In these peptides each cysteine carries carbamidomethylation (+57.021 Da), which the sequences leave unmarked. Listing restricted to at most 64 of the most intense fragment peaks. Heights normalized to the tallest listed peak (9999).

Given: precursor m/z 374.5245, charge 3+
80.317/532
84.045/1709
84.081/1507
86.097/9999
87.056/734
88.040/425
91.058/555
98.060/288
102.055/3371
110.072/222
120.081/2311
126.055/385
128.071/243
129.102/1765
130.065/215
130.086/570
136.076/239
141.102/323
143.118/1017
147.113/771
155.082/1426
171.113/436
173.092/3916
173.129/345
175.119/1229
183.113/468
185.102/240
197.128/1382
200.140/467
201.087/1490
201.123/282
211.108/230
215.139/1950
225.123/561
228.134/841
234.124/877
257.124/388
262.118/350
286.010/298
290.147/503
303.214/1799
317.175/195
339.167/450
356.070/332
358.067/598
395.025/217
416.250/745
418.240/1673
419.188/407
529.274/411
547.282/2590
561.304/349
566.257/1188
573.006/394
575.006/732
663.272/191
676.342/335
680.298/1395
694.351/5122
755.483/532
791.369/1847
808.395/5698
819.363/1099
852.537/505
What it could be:
1. AEINFEDRK | 99%
Monoisotopic mass: 1120.5513 Da; Precursor mass error: +0.3 ppm; Explained intensity: 69%; Bond coverage: 7 of 8; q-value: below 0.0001
Annotation:
147.113	y(1)
303.214	y(2)
418.240	y(3)
547.282	y(4)
694.351	y(5)
808.395	y(6)
201.087	b(2)
129.102	y(1)-H2O
130.086	y(1)-NH3
529.274	y(4)-H2O
676.342	y(5)-H2O
339.167	y(5)-NH3^2
791.369	y(6)-NH3
173.092	a(2)
200.140	internal IN-CO
228.134	internal IN
234.124	internal NF-CO
262.118	internal NF
84.045	imm. E-H2O
84.081	imm. K-NH3
86.097	imm. L/I
87.056	imm. N
88.040	imm. D
102.055	imm. E
120.081	imm. F

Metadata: The biological source of the sample is Schistosoma mansoni. The digesting enzyme was trypsin.